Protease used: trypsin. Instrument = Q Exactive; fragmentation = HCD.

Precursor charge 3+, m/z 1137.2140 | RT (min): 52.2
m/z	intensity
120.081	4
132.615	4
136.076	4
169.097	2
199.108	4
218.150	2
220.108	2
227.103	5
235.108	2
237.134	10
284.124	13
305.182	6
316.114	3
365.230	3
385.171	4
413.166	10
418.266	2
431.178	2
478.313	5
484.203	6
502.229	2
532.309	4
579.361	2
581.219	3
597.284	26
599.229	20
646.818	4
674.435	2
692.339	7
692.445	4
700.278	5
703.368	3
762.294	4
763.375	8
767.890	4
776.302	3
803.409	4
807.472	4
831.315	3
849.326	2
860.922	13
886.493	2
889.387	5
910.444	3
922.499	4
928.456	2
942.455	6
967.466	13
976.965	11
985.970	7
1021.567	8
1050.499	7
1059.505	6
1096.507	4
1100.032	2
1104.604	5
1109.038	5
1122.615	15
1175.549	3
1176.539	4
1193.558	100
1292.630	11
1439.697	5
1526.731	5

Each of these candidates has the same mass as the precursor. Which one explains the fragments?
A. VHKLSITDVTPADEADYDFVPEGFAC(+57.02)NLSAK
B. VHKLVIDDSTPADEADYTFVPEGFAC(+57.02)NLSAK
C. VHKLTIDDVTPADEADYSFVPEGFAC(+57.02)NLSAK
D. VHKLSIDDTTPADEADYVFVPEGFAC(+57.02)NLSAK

C, that is, VHKLTIDDVTPADEADYSFVPEGFAC(+57.02)NLSAK. The matched b and y ions number 21 for A, 20 for B, 32 for C and 20 for D.

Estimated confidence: firm
Marked peaks: 1193.558 -> y11 | 597.284 -> y11++ | 599.229 -> internal PADEAD | 1122.615 -> b10 | 860.922 -> b16++ | 967.466 -> y9 | 284.124 -> internal PAD | 1292.630 -> y12 | 976.965 -> b18-H2O++ | 237.134 -> b2 | 413.166 -> internal PADE | 763.375 -> y7 | 1021.567 -> b9 | 692.339 -> y6 | 1050.499 -> b19-H2O++ | 985.970 -> b18++ | 942.455 -> b17++ | 484.203 -> internal PADEA | 305.182 -> y3 | 1059.505 -> b19++ | 1526.731 -> y14 | 1109.038 -> b20++ | 1104.604 -> b10-H2O | 1439.697 -> y13 | 227.103 -> internal PE | 478.313 -> b4 | 1096.507 -> y10 | 532.309 -> y5 | 922.499 -> b8 | 136.076 -> imm Y | 1176.539 -> y11-NH3 | 120.081 -> imm F | 646.818 -> y12++ | 199.108 -> internal TP | 385.171 -> internal TPAD | 807.472 -> b7 | 803.409 -> b15++ | 692.445 -> b6 | 767.890 -> b14++ | 910.444 -> y8 | 1175.549 -> y11-H2O | 703.368 -> b13++ | 316.114 -> internal ADE | 365.230 -> b3 | 502.229 -> internal PEGFA | 579.361 -> b5 | 431.178 -> internal DDVT | 1100.032 -> b20-H2O++ | 235.108 -> internal SF | 218.150 -> y2 | 169.097 -> internal PA | 674.435 -> b6-H2O | 418.266 -> y4